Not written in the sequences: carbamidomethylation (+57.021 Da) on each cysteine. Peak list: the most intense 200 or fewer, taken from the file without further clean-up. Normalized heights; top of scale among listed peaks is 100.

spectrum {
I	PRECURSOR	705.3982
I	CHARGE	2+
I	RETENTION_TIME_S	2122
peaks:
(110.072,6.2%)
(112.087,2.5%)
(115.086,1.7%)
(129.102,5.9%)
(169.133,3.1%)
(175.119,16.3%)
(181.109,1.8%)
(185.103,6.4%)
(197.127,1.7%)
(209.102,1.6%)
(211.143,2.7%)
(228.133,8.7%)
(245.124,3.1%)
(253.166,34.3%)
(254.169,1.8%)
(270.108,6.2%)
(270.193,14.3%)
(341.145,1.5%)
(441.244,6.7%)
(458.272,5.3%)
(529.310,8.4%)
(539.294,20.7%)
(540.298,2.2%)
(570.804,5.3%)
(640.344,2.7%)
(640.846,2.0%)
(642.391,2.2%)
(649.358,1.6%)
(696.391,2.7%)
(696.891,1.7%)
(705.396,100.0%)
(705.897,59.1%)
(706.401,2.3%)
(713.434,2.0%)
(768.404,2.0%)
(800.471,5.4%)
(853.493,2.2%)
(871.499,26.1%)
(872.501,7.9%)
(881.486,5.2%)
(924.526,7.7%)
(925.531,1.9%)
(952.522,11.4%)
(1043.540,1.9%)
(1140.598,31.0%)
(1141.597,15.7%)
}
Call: IRPGDASALAPVSR, 0.99
Modifications: none | Formula: C60H104N20O19 | Error: +2.3 ppm | Intensity explained: 92% | Bonds covered: 9 of 13 | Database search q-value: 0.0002
Peak annotations: 112.087 -> R-NH3 immonium, 169.133 -> PV-CO internal, 175.119 -> y1, 197.127 -> PV internal, 245.124 -> y2-NH3, 253.166 -> b2-NH3, 254.169 -> b2-NH3 13C, 270.108 -> PGD internal, 270.193 -> b2, 341.145 -> PGDA internal, 441.244 -> b9 2+, 458.272 -> y4, 529.310 -> y5, 539.294 -> b5, 540.298 -> b5 13C, 570.804 -> y12 2+, 640.344 -> y13-NH3 2+, 640.846 -> y13-NH3 2+ 13C, 642.391 -> y6, 696.391 -> prec-H2O 2+, 696.891 -> prec-H2O 2+ 13C, 705.396 -> prec 2+, 705.897 -> prec 2+ 13C, 706.401 -> prec 2+ 13C2, 713.434 -> y7, 768.404 -> b8, 800.471 -> y8, 853.493 -> y9-H2O, 871.499 -> y9, 872.501 -> y9 13C, 881.486 -> b9, 924.526 -> a10, 925.531 -> a10 13C, 952.522 -> b10, 1043.540 -> y11, 1140.598 -> y12, 1141.597 -> y12 13C

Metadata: This one is from Hyphomicrobium sp. MC8b. Sample details: strain: MC8b; material: cells; medium: mineral minimal medium; time: exponential phase; genome: PRJEB40967. Digestion: trypsin. Data acquired on Q Exactive HF.